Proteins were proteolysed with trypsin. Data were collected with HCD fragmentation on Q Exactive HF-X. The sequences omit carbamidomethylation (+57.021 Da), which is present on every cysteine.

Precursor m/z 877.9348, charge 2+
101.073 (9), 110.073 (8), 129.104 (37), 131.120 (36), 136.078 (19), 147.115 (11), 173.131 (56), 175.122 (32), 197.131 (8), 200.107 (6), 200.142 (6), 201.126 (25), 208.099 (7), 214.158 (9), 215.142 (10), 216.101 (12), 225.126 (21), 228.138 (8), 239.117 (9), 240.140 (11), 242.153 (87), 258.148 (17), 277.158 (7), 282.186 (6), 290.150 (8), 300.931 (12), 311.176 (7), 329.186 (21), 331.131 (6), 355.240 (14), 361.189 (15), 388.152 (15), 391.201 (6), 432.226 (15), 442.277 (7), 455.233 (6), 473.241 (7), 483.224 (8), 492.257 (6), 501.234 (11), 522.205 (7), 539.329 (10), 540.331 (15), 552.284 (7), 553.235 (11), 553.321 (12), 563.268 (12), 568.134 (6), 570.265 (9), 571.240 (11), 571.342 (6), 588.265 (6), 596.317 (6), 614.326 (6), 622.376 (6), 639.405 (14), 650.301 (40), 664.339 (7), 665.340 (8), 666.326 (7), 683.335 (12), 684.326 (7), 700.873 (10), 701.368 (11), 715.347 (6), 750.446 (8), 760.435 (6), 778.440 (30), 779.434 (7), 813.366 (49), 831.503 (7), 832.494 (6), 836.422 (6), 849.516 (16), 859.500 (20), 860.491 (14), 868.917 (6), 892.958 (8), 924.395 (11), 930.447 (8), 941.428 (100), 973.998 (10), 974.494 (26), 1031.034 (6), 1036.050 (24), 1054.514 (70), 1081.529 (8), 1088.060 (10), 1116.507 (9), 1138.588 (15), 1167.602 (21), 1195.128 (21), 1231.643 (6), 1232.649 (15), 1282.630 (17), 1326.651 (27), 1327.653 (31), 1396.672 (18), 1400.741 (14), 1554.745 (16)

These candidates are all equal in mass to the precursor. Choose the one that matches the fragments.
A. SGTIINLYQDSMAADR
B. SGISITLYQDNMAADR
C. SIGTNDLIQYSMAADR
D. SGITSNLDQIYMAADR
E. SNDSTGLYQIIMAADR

SIGTNDLIQYSMAADR, listed as C. Per candidate, the matched b and y ions number 7 for A, 6 for B, 17 for C, 7 for D and 5 for E.

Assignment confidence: 99%
Interpreted peaks: immonium Q = 101.073 | immonium Y = 136.078 | a2 = 173.131 | y1 = 175.122 | b2 = 201.126 | b3-H2O = 240.140 | b3 = 258.148 | y2 = 290.150 | TND internal = 331.131 | LIQ internal = 355.240 | y3 = 361.189 | GTND internal = 388.152 | y4 = 432.226 | b5-H2O = 455.233 | b5 = 473.241 | y5 = 563.268 | b6-H2O = 570.265 | b6-NH3 = 571.240 | b6 = 588.265 | y6 = 650.301 | b7-NH3 = 684.326 | y7 = 813.366 | y8-NH3 = 924.395 | y8 = 941.428 | y9 = 1054.514 | y10 = 1167.602 | y11 = 1282.630 | y12 = 1396.672 | y14 = 1554.745